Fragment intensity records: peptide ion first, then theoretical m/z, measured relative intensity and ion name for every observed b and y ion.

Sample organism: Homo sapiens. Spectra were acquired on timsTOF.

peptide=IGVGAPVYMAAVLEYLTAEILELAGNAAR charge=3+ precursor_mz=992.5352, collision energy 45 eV
317.193  313 "y3", 327.203  110 "b4", 398.240  315 "b5", 431.236  243 "y4", 488.258  365 "y5"
495.293  196 "b6", 559.295  1000 "y6", 594.361  370 "b7", 672.379  549 "y7", 757.424  169 "b8"
801.421  540 "y8", 867.457  205 "y16^2+", 888.465  153 "b9", 914.505  559 "y9", 959.502  265 "b10"
973.533  105 "y18^2+", 1027.589  262 "y10", 1030.539  88 "b11", 1129.607  81 "b12", 1156.632  193 "y11"
1227.669  110 "y12", 1242.692  184 "b13", 1289.683  81 "y24^2+", 1328.717  308 "y13", 1371.734  64 "b14"
1431.757  146 "y28^2+", 1534.797  134 "b15", 1604.864  136 "y15"

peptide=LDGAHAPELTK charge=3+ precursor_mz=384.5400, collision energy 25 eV
248.160  456 "y2", 283.140  435 "b6^2+", 286.140  742 "b3", 329.692  864 "y6^2+", 361.245  354 "y3"
398.222  1000 "y7^2+", 490.287  796 "y4", 519.764  721 "y10^2+", 587.340  844 "y5", 658.377  571 "y6"
791.368  347 "b8"

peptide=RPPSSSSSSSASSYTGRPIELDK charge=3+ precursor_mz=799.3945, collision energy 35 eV
262.140  1000 "y2", 559.757  687 "b12^2+", 612.310  337 "b6", 786.374  411 "b8", 927.526  503 "y8"
960.438  564 "b10", 1011.480  331 "b20^2+", 1028.573  399 "y9", 1031.475  405 "b11", 1068.022  460 "b21^2+"
1120.537  245 "y22^2+", 1125.535  423 "b22^2+", 1205.539  337 "b13", 1278.669  203 "y11"

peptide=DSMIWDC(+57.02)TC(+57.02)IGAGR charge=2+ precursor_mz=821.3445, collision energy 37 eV
232.140  405 "y2", 303.178  447 "y3", 334.107  435 "b3", 360.199  814 "y4", 447.191  827 "b4"
473.283  548 "y5", 633.270  583 "b5", 633.314  502 "y6", 734.361  363 "y7", 748.297  181 "b6"
894.392  456 "y8", 908.328  122 "b7", 1009.375  266 "b8", 1009.419  1000 "y9", 1169.406  350 "b9"
1195.498  207 "y10", 1282.490  266 "b10", 1308.582  148 "y11", 1339.512  127 "b11", 1410.549  203 "b12"

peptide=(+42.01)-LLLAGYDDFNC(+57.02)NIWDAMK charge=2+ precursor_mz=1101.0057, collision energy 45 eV
269.186  638 "b2", 278.153  891 "y2", 349.190  652 "y3", 382.270  1000 "b3", 453.307  819 "b4"
464.217  319 "y4", 510.329  703 "b5", 650.297  674 "y5", 673.392  362 "b6", 763.381  623 "y6"
788.419  326 "b7", 877.424  420 "y7", 903.446  348 "b8", 1037.454  609 "y8", 1050.514  319 "b9"
1151.497  261 "y9", 1164.557  326 "b10", 1298.566  391 "y10", 1324.588  522 "b11", 1438.631  471 "b12"
1528.620  319 "y12", 1551.715  217 "b13", 1691.683  196 "y13"

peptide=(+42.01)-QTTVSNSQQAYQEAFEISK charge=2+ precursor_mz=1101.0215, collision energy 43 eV
234.145  588 "y2", 347.229  824 "y3", 373.172  1000 "b3", 472.240  637 "b4", 476.271  549 "y4"
559.272  627 "b5", 623.340  588 "y5", 673.315  843 "b6", 823.420  804 "y7", 888.406  480 "b8"
951.478  461 "y8", 1016.464  588 "b9", 1185.579  363 "y10", 1313.637  490 "y11", 1528.728  323 "y13"

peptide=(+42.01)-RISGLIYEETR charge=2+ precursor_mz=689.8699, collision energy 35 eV
276.167  893 "y2", 405.209  322 "y3", 456.257  500 "b4", 569.341  619 "b5", 682.425  298 "b6"
697.315  1000 "y5", 810.399  458 "y6", 845.488  548 "b7", 923.483  185 "y7", 974.531  482 "b8"
980.505  476 "y8", 1067.537  339 "y9", 1103.573  470 "b9", 1180.621  292 "y10", 1204.621  363 "b10"

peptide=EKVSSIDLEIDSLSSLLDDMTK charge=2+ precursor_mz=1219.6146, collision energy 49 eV
379.201  1000 "y3", 494.228  657 "y4", 609.255  824 "y5", 722.339  382 "y6", 759.388  598 "b7"
922.455  931 "y8", 1009.487  716 "y9", 1114.599  500 "b10", 1316.658  539 "b12"

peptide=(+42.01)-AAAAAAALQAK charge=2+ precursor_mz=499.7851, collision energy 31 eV
256.129  583 "b3", 327.166  464 "b4", 398.203  213 "b5", 459.293  221 "y4", 469.241  319 "b6"
530.330  238 "y5", 540.278  200 "b7", 601.367  332 "y6", 672.404  1000 "y7", 743.441  434 "y8"
814.478  570 "y9", 885.515  153 "y10"

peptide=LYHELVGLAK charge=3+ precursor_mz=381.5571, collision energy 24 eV
388.255  200 "y4", 414.214  1000 "b3", 433.758  929 "y8^2+", 487.324  443 "y5", 543.256  700 "b4"
600.408  414 "y6", 656.340  786 "b5"